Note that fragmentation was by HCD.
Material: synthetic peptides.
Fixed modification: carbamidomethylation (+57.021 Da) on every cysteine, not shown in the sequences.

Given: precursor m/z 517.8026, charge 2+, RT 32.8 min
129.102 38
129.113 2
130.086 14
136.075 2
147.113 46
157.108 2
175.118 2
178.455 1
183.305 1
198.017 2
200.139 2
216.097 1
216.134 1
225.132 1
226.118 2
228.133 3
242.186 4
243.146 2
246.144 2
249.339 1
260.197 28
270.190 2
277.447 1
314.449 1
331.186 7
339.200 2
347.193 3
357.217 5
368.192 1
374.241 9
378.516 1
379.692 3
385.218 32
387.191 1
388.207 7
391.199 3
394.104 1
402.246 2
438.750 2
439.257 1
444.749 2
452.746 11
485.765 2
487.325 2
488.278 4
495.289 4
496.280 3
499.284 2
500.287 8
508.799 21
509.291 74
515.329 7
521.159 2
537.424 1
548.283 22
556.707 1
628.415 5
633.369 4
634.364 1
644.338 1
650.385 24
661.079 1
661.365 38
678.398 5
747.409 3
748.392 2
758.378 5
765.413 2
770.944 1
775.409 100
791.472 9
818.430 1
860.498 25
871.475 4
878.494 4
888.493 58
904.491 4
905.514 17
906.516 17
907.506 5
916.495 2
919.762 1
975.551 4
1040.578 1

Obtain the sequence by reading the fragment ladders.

Converting the precursor at m/z 517.8026 (2+) to neutral mass gives 1033.591 Da.

Here is the y series, read from the C-terminus and starting from water plus a proton (19.018):
y1 147.113: +128.095 = K
y2 260.197: +113.084 = L/I
y3 374.241: +114.044 = N
y4 487.325: +113.084 = L/I
y5 650.385: +163.060 = Y
y6 765.413: +115.028 = D
y7 878.494: +113.081 = L/I
Subtract the last y ion from the whole peptide (MH+): 156.10 = R

b ladder, read from the N-terminal end, beginning with a proton (1.007):
b2 270.190: +269.183 = a mass that would fit L/I + R
b3 385.218: +115.028 = D
b4 548.283: +163.065 = Y
b5 661.365: +113.082 = L/I
b6 775.409: +114.044 = N
b7 888.493: +113.084 = L/I
From the last b ion to the whole peptide (MH+ - H2O): 128.09 = K

Peptide matched to the spectrum: RLDYLNLK, computed mass 1033.592 Da. The mass differences alone cannot distinguish L from I.

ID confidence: very strong
Peak labels: 147.113 -> y1, 260.197 -> y2, 374.241 -> y3, 487.325 -> y4, 650.385 -> y5, 765.413 -> y6, 878.494 -> y7, 270.190 -> b2, 385.218 -> b3, 548.283 -> b4, 661.365 -> b5, 331.186 -> b5 2+, 775.409 -> b6, 388.207 -> b6 2+, 888.493 -> b7, 444.749 -> b7 2+, 129.102 -> y1-H2O, 130.086 -> y1-NH3, 242.186 -> y2-H2O, 357.217 -> y3-NH3, 747.409 -> y6-H2O, 748.392 -> y6-NH3, 368.192 -> b3-NH3, 644.338 -> b5-NH3, 758.378 -> b6-NH3, 379.692 -> b6-NH3 2+, 129.113 -> a1, 633.369 -> a5, 860.498 -> a7, 508.799 -> p-H2O 2+, 509.291 -> p-NH3 2+, 200.139 -> internal-LN-CO, 228.133 -> internal-LN, 391.199 -> internal-YLN, 136.075 -> imm Y